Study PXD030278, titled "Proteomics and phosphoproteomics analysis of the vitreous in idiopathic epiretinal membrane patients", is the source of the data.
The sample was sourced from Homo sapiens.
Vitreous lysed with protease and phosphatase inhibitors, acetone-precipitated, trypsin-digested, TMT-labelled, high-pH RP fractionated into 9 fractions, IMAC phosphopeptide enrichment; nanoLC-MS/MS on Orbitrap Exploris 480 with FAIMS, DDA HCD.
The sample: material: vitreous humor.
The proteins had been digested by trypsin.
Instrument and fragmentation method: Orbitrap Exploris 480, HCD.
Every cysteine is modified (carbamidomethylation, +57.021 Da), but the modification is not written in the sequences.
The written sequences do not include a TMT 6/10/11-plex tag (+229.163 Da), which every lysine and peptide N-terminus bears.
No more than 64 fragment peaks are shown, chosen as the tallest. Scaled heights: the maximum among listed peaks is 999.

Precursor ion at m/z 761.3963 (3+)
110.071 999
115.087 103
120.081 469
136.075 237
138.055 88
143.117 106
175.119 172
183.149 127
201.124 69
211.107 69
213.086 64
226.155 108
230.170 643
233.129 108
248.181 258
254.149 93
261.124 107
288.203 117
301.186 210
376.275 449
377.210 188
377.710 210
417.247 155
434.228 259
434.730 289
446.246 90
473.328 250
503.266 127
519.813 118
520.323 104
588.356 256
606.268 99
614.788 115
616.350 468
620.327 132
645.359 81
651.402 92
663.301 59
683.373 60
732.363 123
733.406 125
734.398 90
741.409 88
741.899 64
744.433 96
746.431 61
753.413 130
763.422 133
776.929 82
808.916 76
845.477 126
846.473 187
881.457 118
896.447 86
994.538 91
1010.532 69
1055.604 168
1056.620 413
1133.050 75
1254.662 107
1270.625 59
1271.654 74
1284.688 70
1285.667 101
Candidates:
* TDGLHNMGGDPITVIDEIR	confident, 99%
Measured neutral mass: 2281.167 Da
Peaks accounted for:
175.119	y1
288.203	y2
417.247	y3
645.359	y5
744.433	y6
845.477	y7
1055.604	y9
1284.688	y12
446.246	b2
503.266	b3
616.350	b4
753.413	b5
377.210	b5(2+)
434.228	b6(2+)
881.457	y16-H2O(2+)
588.356	a4
110.071	Imm-H
230.170	cleaved tag
434.730	b6(2+) iso1